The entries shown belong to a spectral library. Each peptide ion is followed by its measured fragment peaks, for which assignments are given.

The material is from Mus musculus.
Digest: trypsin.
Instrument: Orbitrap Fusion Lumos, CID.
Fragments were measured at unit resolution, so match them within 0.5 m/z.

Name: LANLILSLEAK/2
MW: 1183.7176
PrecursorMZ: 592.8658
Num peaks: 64
355.03 6
384.32 6 a4
412.33 9 b4
416.26 5
460.35 7 y4
507.52 5 b5-H2O
508.49 8 b5-NH3
510.28 5
512.39 20
514.45 5
525.46 13 b5
526.29 30
527.16 6
528.09 5
529.06 7
533.99 7
535.71 5
540.43 7
544.20 6
547.46 20 y5
549.31 9
550.07 9
555.97 6
557.31 9
558.47 10
559.25 9
560.26 7
561.39 9
562.31 10
564.34 11
565.32 13
566.25 10
569.50 5
570.54 12
571.48 17
572.56 9
574.31 17
575.32 41
576.43 20
577.34 20
578.12 14
578.81 6
580.39 13
581.35 26
582.45 17
583.89 100 precursor-H2O 2+
585.05 15
586.70 27
621.32 8
638.59 11 b6
660.51 22 y6
674.49 21
719.72 8
767.16 5
769.39 5
773.62 17 y7
774.66 8 y7 M+1
775.72 5
782.51 7
785.86 6
793.37 8
824.39 5
838.69 7 b8
1000.77 7 y9
P(correct): 0.99

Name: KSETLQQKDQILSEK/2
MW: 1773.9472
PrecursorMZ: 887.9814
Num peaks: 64
363.29 15 y3
476.36 13 y4
541.48 6 b5-H2O
559.35 12 b5
589.50 9 y5
636.50 6
669.55 7 b6-H2O
687.47 10 b6
693.08 7
698.18 12
699.47 8 y6-H2O
700.50 17 y6-NH3
707.27 6
716.17 13 y12 2+
717.53 37 y6
771.70 8 y13-H2O 2+
780.52 15 y13 2+
797.62 15 b7-H2O
798.50 10
806.32 11
815.21 61 b14 2+ or y14-H2O 2+
821.21 5
823.25 11
824.17 100 y14 2+
825.21 10
832.55 31 y7
843.85 5
847.20 7
852.24 9
855.18 9
856.82 8
859.94 5
861.32 16
866.05 11
869.92 28
870.70 22
873.41 5
875.60 8
879.22 87 precursor-H2O 2+
880.25 8
942.81 5 y8-H2O
943.65 23 b8
960.70 27 y8
1040.69 15 b9-H2O
1041.75 7
1058.71 53 b9
1059.85 5 b9 M+1
1070.77 6 y9-H2O
1071.69 13 y9-NH3
1088.83 23 y9
1186.86 9 b10
1198.79 8 y10-H2O
1199.80 13 y10-NH3
1216.86 15 y10
1281.86 5 b11-H2O
1282.89 6 b11-NH3
1284.89 7
1299.87 28 b11
1329.91 9 y11
1395.96 6 b12-NH3
1413.00 48 b12
1413.99 6
1430.97 16 y12
1499.99 8 b13
P(correct): 0.99